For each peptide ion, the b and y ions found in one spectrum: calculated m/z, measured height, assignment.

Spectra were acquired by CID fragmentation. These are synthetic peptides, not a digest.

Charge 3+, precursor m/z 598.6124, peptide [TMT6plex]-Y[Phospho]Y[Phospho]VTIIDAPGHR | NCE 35
- 652.316 (1.000) "y(6)"
- 466.252 (0.820) "y(4)"
- 765.400 (0.630) "y(7)"
- 537.289 (0.600) "y(5)"
- 1029.430 (0.480) "b(5)"
- 383.204 (0.450) "y(7)(2+)"
- 916.346 (0.430) "b(4)"
- 815.298 (0.220) "b(3)"
- 269.148 (0.170) "y(5)(2+)"
- 439.746 (0.150) "y(8)(2+)"
- 490.270 (0.140) "y(9)(2+)"
- 810.359 (0.130) "b(11)(2+)"
- 369.199 (0.110) "y(3)"
- 473.200 (0.110) "b(1)"
- 233.630 (0.100) "y(4)(2+)"
- 539.804 (0.070) "y(10)(2+)"
- 1257.541 (0.070) "b(7)"
- 716.230 (0.050) "b(2)"
- 878.484 (0.050) "y(8)"
- 175.119 (0.040) "y(1)"
- 326.662 (0.040) "y(6)(2+)"
- 1142.514 (0.040) "b(6)"
- 312.178 (0.030) "y(2)"
- 661.319 (0.020) "y(11)(2+)"
- 1078.600 (0.010) "y(10)"
- 1328.578 (0.010) "b(8)"

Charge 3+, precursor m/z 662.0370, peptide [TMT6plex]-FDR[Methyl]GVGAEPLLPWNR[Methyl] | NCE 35
- 538.290 (1.000) "b(8)(2+)"
- 746.923 (0.890) "y(13)(2+)"
- 586.310 (0.750) "y(4)"
- 909.531 (0.630) "y(7)"
- 492.266 (0.460) "b(2)"
- 699.394 (0.450) "y(5)"
- 643.359 (0.340) "b(10)(2+)"
- 748.427 (0.300) "b(12)(2+)"
- 898.488 (0.210) "b(14)(2+)"
- 804.436 (0.180) "y(14)(2+)"
- 473.769 (0.100) "b(7)(2+)"
- 841.467 (0.100) "b(13)(2+)"
- 377.239 (0.090) "b(1)"
- 360.206 (0.080) "b(4)(2+)"
- 812.478 (0.070) "y(6)"
- 455.269 (0.060) "y(7)(2+)"
- 489.257 (0.060) "y(3)"
- 293.658 (0.050) "y(4)(2+)"
- 438.250 (0.050) "b(6)(2+)"
- 1075.573 (0.050) "b(8)"
- 331.695 (0.040) "b(3)(2+)"
- 555.309 (0.040) "y(9)(2+)"
- 1398.794 (0.040) "b(11)"
- 633.354 (0.030) "y(11)(2+)"
- 1038.573 (0.030) "y(8)"
- 1166.632 (0.030) "y(10)"
- 303.178 (0.020) "y(2)"
- 350.200 (0.020) "y(5)(2+)"
- 409.740 (0.020) "b(5)(2+)"
- 818.472 (0.020) "b(5)"
- 875.494 (0.020) "b(6)"
- 946.531 (0.020) "b(7)"
- 1322.722 (0.020) "y(12)"
- 189.135 (0.010) "y(1)"
- 406.742 (0.010) "y(6)(2+)"
- 519.790 (0.010) "y(8)(2+)"
- 583.819 (0.010) "y(10)(2+)"
- 1285.710 (0.010) "b(10)"

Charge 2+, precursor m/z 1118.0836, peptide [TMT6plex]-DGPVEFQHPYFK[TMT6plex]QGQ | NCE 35
- 1096.599 (1.000) "y(7)"
- 1002.509 (0.500) "b(7)"
- 945.989 (0.450) "y(14)(2+)"
- 1045.049 (0.380) "b(14)(2+)"
- 1139.568 (0.370) "b(8)"
- 1016.538 (0.350) "b(13)(2+)"
- 952.509 (0.240) "b(12)(2+)"
- 727.382 (0.230) "b(5)"
- 1233.658 (0.190) "y(8)"
- 874.451 (0.180) "b(6)"
- 836.483 (0.130) "y(5)"
- 345.197 (0.120) "b(1)"
- 1508.785 (0.120) "y(10)"
- 1890.970 (0.120) "y(14)"
- 999.546 (0.100) "y(6)"
- 570.288 (0.080) "b(8)(2+)"
- 598.340 (0.080) "b(4)"
- 689.414 (0.080) "y(4)"
- 1546.753 (0.070) "b(11)"
- 917.478 (0.060) "y(13)(2+)"
- 1637.827 (0.060) "y(11)"
- 1361.716 (0.050) "y(9)"
- 1399.684 (0.050) "b(10)"
- 819.417 (0.040) "y(11)(2+)"
- 773.880 (0.030) "b(11)(2+)"
- 402.219 (0.020) "b(2)"
- 499.271 (0.020) "b(3)"
- 617.333 (0.020) "y(8)(2+)"
- 700.346 (0.020) "b(10)(2+)"
- 754.896 (0.020) "y(10)(2+)"
- 868.952 (0.020) "y(12)(2+)"
- 1236.621 (0.020) "b(9)"
- 1736.896 (0.020) "y(12)"
- 1833.948 (0.020) "y(13)"

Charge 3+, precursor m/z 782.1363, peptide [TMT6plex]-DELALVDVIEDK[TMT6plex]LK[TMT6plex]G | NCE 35
- 452.323 (1.000) "y(4)(2+)"
- 680.434 (0.800) "y(8)(2+)"
- 985.540 (0.560) "b(7)"
- 658.361 (0.300) "b(4)"
- 879.542 (0.250) "y(12)(2+)"
- 936.085 (0.250) "y(13)(2+)"
- 737.948 (0.200) "y(9)(2+)"
- 771.445 (0.190) "b(5)"
- 844.024 (0.190) "y(11)(2+)"
- 1000.606 (0.180) "y(14)(2+)"
- 1084.609 (0.180) "b(8)"
- 1441.762 (0.180) "b(11)"
- 587.324 (0.170) "b(3)"
- 870.513 (0.170) "b(6)"
- 1326.735 (0.170) "b(10)"
- 474.240 (0.160) "b(2)"
- 509.837 (0.150) "y(5)(2+)"
- 433.297 (0.130) "y(2)"
- 574.358 (0.130) "y(6)(2+)"
- 900.014 (0.130) "b(12)(2+)"
- 956.556 (0.130) "b(13)(2+)"
- 345.197 (0.120) "b(1)"
- 630.900 (0.120) "y(7)(2+)"
- 903.639 (0.120) "y(4)"
- 1018.666 (0.120) "y(5)"
- 1147.709 (0.120) "y(6)"
- 546.381 (0.110) "y(3)"
- 1260.793 (0.060) "y(7)"
- 1197.693 (0.050) "b(9)"
- 1474.888 (0.030) "y(9)"
- 273.694 (0.020) "y(3)(2+)"
- 1573.957 (0.020) "y(10)"
- 787.482 (0.010) "y(10)(2+)"
- 1359.861 (0.010) "y(8)"

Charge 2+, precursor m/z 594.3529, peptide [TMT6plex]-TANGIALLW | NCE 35
- 870.525 (1.000) "b(7)"
- 757.441 (0.684) "b(6)"
- 983.609 (0.474) "b(8)"
- 573.319 (0.421) "b(4)"
- 318.181 (0.369) "y(2)"
- 205.097 (0.316) "y(1)"
- 431.265 (0.211) "y(3)"
- 686.403 (0.158) "b(5)"
- 502.302 (0.105) "y(4)"
- 516.298 (0.105) "b(3)"

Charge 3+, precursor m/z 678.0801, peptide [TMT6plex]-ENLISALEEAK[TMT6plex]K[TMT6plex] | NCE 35
- 667.408 (1.000) "y(8)(2+)"
- 402.789 (0.880) "y(3)(2+)"
- 837.514 (0.840) "y(11)(2+)"
- 376.276 (0.760) "y(1)"
- 467.310 (0.720) "y(4)(2+)"
- 723.950 (0.720) "y(9)(2+)"
- 586.340 (0.600) "b(3)"
- 699.424 (0.520) "b(4)"
- 828.982 (0.480) "b(11)(2+)"
- 588.374 (0.440) "y(6)(2+)"
- 623.892 (0.400) "y(7)(2+)"
- 473.256 (0.360) "b(2)"
- 857.493 (0.360) "b(6)"
- 780.492 (0.320) "y(10)(2+)"
- 804.571 (0.320) "y(3)"
- 359.213 (0.280) "b(1)"
- 531.832 (0.280) "y(5)(2+)"
- 786.456 (0.280) "b(5)"
- 1099.620 (0.280) "b(8)"
- 733.534 (0.240) "y(2)"
- 970.577 (0.240) "b(7)"
- 1228.662 (0.240) "b(9)"
- 933.613 (0.200) "y(4)"
- 1062.656 (0.160) "y(5)"
- 367.270 (0.120) "y(2)(2+)"
- 1175.740 (0.120) "y(6)"
- 1333.809 (0.120) "y(8)"
- 1299.699 (0.080) "b(10)"
- 1246.777 (0.040) "y(7)"

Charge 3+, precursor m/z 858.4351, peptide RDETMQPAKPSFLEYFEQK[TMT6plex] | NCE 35
- 815.898 (1.000) "b(14)(2+)"
- 780.445 (0.580) "y(4)"
- 897.430 (0.510) "b(15)(2+)"
- 943.509 (0.510) "y(5)"
- 1035.485 (0.510) "b(17)(2+)"
- 751.377 (0.460) "b(13)(2+)"
- 1057.510 (0.390) "b(9)"
- 1099.515 (0.350) "b(18)(2+)"
- 529.258 (0.330) "b(9)(2+)"
- 633.377 (0.330) "y(3)"
- 694.835 (0.290) "b(12)(2+)"
- 376.276 (0.280) "y(1)"
- 758.898 (0.270) "y(10)(2+)"
- 1072.551 (0.260) "y(6)"
- 970.964 (0.230) "b(16)(2+)"
- 822.945 (0.220) "y(11)(2+)"
- 504.334 (0.210) "y(2)"
- 1209.099 (0.200) "y(18)(2+)"
- 1185.635 (0.150) "y(7)"
- 621.301 (0.110) "b(11)(2+)"
- 761.325 (0.110) "b(6)"
- 710.372 (0.100) "y(9)(2+)"
- 1036.540 (0.090) "y(15)(2+)"
- 1516.788 (0.090) "y(10)"
- 536.779 (0.070) "y(6)(2+)"
- 1241.594 (0.060) "b(11)"
- 472.258 (0.050) "y(5)(2+)"
- 502.226 (0.050) "b(4)"
- 593.321 (0.050) "y(7)(2+)"
- 1388.663 (0.050) "b(12)"
- 390.726 (0.040) "y(4)(2+)"
- 666.855 (0.040) "y(8)(2+)"
- 906.990 (0.040) "y(13)(2+)"
- 929.415 (0.040) "b(8)"
- 1087.064 (0.040) "y(16)(2+)"
- 1151.585 (0.040) "y(17)(2+)"
- 1332.704 (0.040) "y(8)"
- 1630.789 (0.040) "b(14)"
- 381.166 (0.030) "b(6)(2+)"
- 1154.562 (0.030) "b(10)"
- 1419.736 (0.030) "y(9)"
- 401.178 (0.020) "b(3)"
- 1501.747 (0.020) "b(13)"
- 317.137 (0.010) "b(5)(2+)"
- 465.211 (0.010) "b(8)(2+)"

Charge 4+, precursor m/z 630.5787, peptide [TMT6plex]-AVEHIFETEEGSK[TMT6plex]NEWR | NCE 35
- 870.923 (1.000) "y(12)(2+)"
- 333.692 (0.420) "b(4)(2+)"
- 797.389 (0.320) "y(11)(2+)"
- 732.868 (0.300) "y(10)(2+)"
- 666.377 (0.270) "b(4)"
- 529.318 (0.250) "b(3)"
- 390.234 (0.170) "b(5)(2+)"
- 927.465 (0.140) "y(13)(2+)"
- 528.290 (0.110) "b(7)(2+)"
- 553.301 (0.110) "y(7)(2+)"
- 617.823 (0.100) "y(8)(2+)"
- 361.198 (0.090) "y(2)"
- 682.344 (0.090) "y(9)(2+)"
- 720.372 (0.080) "b(15)(3+)"
- 463.768 (0.070) "b(6)(2+)"
- 707.856 (0.060) "b(10)(2+)"
- 779.461 (0.050) "b(5)"
- 524.790 (0.040) "y(6)(2+)"
- 618.646 (0.040) "y(13)(3+)"
- 400.276 (0.030) "b(2)"
- 578.814 (0.030) "b(8)(2+)"
- 643.335 (0.030) "b(9)(2+)"
- 301.207 (0.020) "b(1)"
- 604.284 (0.020) "y(4)"
- 664.332 (0.020) "y(14)(3+)"
- 736.367 (0.020) "b(11)(2+)"
- 782.399 (0.020) "b(16)(3+)"
- 639.344 (0.010) "b(13)(3+)"